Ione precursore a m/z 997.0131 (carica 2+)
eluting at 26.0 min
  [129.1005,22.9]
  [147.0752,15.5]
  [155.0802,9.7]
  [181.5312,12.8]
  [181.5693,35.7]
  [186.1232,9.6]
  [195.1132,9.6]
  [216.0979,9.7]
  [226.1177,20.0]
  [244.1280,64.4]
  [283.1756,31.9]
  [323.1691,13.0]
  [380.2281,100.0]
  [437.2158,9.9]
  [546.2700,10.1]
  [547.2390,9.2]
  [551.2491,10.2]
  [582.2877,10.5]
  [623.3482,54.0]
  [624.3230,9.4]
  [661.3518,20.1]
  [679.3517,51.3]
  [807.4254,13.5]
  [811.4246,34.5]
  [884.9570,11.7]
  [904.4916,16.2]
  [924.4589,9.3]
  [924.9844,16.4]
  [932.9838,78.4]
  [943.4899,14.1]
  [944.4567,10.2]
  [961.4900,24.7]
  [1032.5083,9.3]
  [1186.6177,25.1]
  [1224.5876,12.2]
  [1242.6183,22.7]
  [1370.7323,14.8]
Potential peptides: {"GAPPQGGNKPQGPPSPPGKPQ": "almost certain"}
Mods: none
Matched intensity: 51%
Cleavages seen: 8 of 20
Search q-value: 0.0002
Protein's organism: Homo sapiens
Fragment assignments: 147.0752 = y1, 226.1177 = b3, 244.1280 = y2, 283.1756 = int. PGK, 323.1691 = b4, 380.2281 = int. PPGK, 437.2158 = int. PPQGG, 623.3482 = y6, 904.4916 = y9, 924.4589 = y19-NH3++, 932.9838 = y19++, 943.4899 = y10-H2O, 1032.5083 = b11

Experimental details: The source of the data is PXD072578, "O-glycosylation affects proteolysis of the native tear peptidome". This sample is of Homo sapiens origin. Experimental condition: material: tear fluid; extract: endogenous peptides (10 kDa filtrate). The samples were not digested with a protease. MS2 spectra: HCD, acquired on Orbitrap Eclipse.